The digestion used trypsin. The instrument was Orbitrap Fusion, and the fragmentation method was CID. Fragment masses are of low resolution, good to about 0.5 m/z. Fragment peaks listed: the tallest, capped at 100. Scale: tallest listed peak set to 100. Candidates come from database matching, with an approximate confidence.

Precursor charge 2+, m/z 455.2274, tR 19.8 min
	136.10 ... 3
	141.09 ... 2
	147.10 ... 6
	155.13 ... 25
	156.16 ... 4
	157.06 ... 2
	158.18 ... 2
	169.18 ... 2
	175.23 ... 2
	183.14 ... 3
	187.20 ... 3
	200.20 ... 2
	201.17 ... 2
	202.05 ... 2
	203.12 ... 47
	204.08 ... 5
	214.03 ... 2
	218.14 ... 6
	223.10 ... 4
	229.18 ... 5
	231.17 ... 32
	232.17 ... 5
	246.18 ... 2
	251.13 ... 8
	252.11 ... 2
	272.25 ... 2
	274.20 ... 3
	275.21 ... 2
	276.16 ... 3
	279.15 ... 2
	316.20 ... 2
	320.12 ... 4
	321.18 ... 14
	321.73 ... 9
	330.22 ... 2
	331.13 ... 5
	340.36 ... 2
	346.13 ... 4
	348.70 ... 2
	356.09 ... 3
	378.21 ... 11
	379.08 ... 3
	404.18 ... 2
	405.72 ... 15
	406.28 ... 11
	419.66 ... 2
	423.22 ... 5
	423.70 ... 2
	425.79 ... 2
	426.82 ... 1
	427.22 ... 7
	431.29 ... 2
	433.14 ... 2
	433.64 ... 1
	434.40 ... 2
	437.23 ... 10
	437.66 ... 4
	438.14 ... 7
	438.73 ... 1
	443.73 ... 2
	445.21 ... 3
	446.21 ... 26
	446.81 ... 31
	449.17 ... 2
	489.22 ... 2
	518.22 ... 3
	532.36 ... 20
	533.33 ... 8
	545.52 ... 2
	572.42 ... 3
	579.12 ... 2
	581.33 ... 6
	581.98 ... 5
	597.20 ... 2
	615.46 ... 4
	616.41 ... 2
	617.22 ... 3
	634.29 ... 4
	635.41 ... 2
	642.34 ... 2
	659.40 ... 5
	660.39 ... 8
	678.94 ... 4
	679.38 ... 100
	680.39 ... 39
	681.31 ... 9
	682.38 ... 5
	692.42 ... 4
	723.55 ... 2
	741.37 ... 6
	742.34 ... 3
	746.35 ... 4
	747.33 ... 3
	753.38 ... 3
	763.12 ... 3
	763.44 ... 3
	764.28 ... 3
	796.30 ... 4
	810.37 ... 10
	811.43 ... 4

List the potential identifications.
VMM[+15.9949]SNIAK (high)

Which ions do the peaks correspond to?
147.10 is y_1+; 201.17 is y_2-NH3+; 203.12 is a_2+; 218.14 is y_2+; 231.17 is b_2+; 378.21 is b_3+; 379.08 is b_3+ 13C; 405.72 is y_7++; 437.23 is a_4+; 445.21 is y_4+; 446.21 is parent-H2O++; 532.36 is y_5+; 533.33 is y_5+ 13C; 679.38 is y_6+; 680.39 is y_6+ 13C; 692.42 is b_6+; 746.35 is b_7-NH3+; 763.44 is b_7+; 810.37 is y_7+; 811.43 is y_7+ 13C

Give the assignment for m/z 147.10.
m/z 147.10: y_1+, the last residue (K), charge 1+.

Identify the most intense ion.
At m/z 679.38 the ion is y_6+, which denotes the last 6 residues (MSNIAK), charge 1+.

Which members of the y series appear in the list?
y1, y2, y4, y5, y6 and y7.